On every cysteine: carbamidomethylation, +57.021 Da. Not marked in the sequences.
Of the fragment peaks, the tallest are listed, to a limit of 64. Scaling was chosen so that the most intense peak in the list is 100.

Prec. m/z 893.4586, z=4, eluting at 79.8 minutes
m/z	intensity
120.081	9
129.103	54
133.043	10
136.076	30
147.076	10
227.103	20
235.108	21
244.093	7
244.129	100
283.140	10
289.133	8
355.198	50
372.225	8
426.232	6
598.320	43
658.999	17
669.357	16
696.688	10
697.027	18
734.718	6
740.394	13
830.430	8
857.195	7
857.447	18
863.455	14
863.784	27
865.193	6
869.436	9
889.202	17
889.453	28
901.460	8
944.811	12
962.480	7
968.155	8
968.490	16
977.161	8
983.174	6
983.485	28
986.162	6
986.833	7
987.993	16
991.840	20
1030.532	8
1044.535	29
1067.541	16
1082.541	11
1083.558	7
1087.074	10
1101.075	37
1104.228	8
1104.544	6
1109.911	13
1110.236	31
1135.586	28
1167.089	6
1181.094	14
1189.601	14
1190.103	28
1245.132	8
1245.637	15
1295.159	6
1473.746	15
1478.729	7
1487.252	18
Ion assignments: y1 at 147.076 | y2 at 244.129 | y3 at 372.225 | y5 at 598.320 | y6 at 669.357 | y7 at 740.394 | y8 at 869.436 | y9 at 983.485 | y10 at 1082.541 | y27^3+ at 1067.541 | b16^2+ at 987.993 | b16^3+ at 658.999 | b17^2+ at 1044.535 | b17^3+ at 696.688 | b18^2+ at 1101.075 | b19^2+ at 1181.094 | b20^2+ at 1245.132 | b20^3+ at 830.430 | b21^3+ at 863.455 | b22^3+ at 901.460 | b24^3+ at 968.155 | b25^2+ at 1487.252 | b25^3+ at 991.840 | b28^3+ at 1109.911 | y2-NH3 at 227.103 | y3-NH3 at 355.198 | y17-NH3^2+ at 968.490 | b14-H2O^2+ at 857.447 | b25-NH3^2+ at 1478.729 | prec-NH3^4+ at 889.202 | internal EN at 244.093 | internal CK at 289.133 | internal APEK at 426.232 | immonium C(cam) at 133.043 | immonium Y at 136.076 | b17^3+ isotope at 697.027 | b21^3+ isotope at 863.784 | prec-NH3^4+ isotope at 889.453 | b28^3+ isotope at 1110.236 | b20^2+ isotope at 1245.637
Matches: {"DRVYHQLMGHRPQLENLLCKVNEAAPEKPQ": "90%"}
Mods: only the fixed ones; Elemental formula: C154H248N48O46S2; Precursor mass error: +1.9 ppm; Matched intensity: 73%; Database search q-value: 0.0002; Order not fixed by the main ion series: D1-V3, Y4-N16, P26-E27

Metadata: enzyme=Asp-N. Mass spectrometer: Orbitrap Exploris 480. Fragmentation method: HCD.